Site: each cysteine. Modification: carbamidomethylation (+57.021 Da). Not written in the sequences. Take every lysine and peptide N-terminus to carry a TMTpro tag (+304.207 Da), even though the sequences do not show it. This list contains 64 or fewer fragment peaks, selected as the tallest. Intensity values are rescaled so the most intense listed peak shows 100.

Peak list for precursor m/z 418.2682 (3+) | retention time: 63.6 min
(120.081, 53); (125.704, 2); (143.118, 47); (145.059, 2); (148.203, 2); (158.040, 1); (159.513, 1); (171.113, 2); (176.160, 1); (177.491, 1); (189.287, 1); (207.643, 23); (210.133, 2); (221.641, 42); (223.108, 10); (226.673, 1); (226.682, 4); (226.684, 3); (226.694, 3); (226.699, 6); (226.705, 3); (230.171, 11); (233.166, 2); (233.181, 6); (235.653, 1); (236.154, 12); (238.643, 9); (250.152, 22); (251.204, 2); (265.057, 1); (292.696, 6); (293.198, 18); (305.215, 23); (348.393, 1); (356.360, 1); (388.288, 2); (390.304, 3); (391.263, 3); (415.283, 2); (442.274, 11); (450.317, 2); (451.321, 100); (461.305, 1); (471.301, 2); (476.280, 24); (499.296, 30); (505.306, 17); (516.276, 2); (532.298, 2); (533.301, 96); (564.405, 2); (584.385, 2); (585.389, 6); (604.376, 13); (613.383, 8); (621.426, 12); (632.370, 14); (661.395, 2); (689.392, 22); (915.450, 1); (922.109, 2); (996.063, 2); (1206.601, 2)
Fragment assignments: 143.12 GI-CO internal, 171.11 GI internal, 305.22 intact tag, 391.26 a1, 451.32 y1, 476.28 b2, 505.31 a3, 516.28 b3-NH3, 533.30 b3, 564.41 y2, 604.38 a4, 621.43 y3, 632.37 b4, 661.40 a5, 689.39 b5
Call: NGGVGIK (fairly confident, 95%)
Calculated monoisotopic mass: 1251.7796 Da | Share of listed intensity explained: 53% | Protein match: Heat shock protein 105 kDa (Hsph1, Q66HA8) | Protein's organism: Rattus norvegicus | Residues whose order the peaks leave open: N1-G2

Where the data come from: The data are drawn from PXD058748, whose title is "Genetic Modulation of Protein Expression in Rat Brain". The sample derives from Rattus norvegicus. Recorded for this sample: material: whole brain. Protein digestion was performed with trypsin. How were the spectra acquired? On Orbitrap Fusion, using HCD.